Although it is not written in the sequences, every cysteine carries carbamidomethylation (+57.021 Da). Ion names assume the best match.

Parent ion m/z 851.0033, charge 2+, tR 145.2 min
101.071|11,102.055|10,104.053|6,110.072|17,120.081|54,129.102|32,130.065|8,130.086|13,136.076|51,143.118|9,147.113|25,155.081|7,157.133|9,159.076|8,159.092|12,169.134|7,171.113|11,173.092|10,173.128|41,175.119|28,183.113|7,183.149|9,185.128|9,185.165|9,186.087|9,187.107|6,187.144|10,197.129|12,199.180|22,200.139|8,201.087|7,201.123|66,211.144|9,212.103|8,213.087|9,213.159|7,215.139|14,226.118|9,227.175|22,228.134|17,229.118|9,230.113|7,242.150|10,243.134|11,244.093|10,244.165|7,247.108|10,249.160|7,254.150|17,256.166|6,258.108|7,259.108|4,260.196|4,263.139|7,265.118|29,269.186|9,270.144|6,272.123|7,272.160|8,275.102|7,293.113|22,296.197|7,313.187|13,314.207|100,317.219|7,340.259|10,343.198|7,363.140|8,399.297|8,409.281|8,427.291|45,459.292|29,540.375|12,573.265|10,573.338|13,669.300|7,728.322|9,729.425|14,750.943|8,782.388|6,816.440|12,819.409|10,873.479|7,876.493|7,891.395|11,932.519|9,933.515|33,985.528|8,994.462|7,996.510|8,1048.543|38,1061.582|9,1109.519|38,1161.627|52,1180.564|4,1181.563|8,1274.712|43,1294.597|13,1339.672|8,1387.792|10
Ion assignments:
120.081	imm. F
129.102	y(1)-H2O
130.086	y(1)-NH3
147.113	y(1)
187.144	a(2)
197.129	b(2)-H2O
215.139	b(2)
296.197	b(3)-H2O
313.187	internal PSK
314.207	b(3)
340.259	internal LIL
399.297	a(4)
409.281	b(4)-H2O
427.291	b(4)
459.292	y(4)
540.375	b(5)
573.338	y(5)
729.425	y(7)
876.493	y(8)
933.515	y(9)
1048.543	y(10)
1161.627	y(11)
1274.712	y(12)
1387.792	y(13)
Candidates, best first:
- TLVLILDGFGVNPSKK: possible, 55%
- TLLVILDGFGVNPSKK: unlikely, 20%
The peaks leave doubt about the order of one residue pair.
Precursor neutral mass: 1699.992 Da

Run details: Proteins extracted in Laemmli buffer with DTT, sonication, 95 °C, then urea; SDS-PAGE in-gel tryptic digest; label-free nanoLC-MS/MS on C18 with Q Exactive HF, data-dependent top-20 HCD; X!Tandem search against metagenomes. Sample details: organism: microbial mat metagenome (Epsilon- and Gammaproteobacteria); material: filamentous microbial biofilm; setting: shallow-water marine gas vent, about 3 m depth; extract: total protein, Laemmli buffer and urea, in-gel trypsin digest; method: label-free nanoLC-MS/MS, C18, Q Exactive HF, data-dependent acquisition. Proteins were cut into peptides with trypsin.